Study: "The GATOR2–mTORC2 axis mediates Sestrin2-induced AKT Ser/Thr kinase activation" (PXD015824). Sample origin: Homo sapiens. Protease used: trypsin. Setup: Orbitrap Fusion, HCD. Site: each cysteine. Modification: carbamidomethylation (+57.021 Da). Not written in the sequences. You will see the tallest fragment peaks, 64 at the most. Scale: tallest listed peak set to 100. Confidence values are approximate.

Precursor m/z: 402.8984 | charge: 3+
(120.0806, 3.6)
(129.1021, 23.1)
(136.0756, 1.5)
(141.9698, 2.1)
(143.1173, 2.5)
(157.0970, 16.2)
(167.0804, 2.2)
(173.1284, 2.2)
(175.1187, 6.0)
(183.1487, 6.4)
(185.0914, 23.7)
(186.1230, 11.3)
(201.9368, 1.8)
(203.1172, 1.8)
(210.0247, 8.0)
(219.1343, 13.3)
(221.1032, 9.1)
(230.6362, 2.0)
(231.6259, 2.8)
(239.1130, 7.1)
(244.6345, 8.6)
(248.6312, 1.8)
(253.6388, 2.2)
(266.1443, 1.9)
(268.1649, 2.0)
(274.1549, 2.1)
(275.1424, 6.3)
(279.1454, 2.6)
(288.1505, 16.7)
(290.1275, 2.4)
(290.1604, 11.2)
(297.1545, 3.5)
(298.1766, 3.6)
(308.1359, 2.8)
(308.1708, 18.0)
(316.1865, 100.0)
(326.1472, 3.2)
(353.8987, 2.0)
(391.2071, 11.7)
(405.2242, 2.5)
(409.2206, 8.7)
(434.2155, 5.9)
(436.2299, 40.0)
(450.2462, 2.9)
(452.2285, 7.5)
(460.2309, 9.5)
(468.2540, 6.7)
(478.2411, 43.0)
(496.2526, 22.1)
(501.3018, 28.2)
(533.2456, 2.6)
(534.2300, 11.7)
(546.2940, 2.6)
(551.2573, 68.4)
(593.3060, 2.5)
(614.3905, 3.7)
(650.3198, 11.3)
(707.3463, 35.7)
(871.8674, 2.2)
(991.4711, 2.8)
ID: GIHTSPLGKPSL
Conf.: confident, 99%
Modified residues: none; Elemental formula: C54H91N15O16; Calculated monoisotopic mass: 1205.6768 Da; Precursor error: -2.9 ppm; Bonds covered: 7 of 11; Species: Homo sapiens; Measured neutral mass: 1205.673 Da; Stretches of unproven order: G1-H3, G8-K9, S11-L12
Fragment assignments:
mz,ion
219.1343,y(2)
316.1865,y(3)
501.3018,y(5)
614.3905,y(6)
308.1708,b(3)
409.2206,b(4)
496.2526,b(5)
248.6312,b(5)++
593.3060,b(6)
297.1545,b(6)++
298.1766,y(3)-H2O
290.1604,b(3)-H2O
391.2071,b(4)-H2O
478.2411,b(5)-H2O
288.1505,b(6)-H2O++
143.1173,a(2)
468.2540,a(5)
157.0970,internal SP-CO
167.0804,internal SP-H2O
185.0914,internal SP
186.1230,internal GK
221.1032,internal HT-H2O
239.1130,internal HT
268.1649,internal PLG
308.1359,internal HTS-H2O
326.1472,internal HTS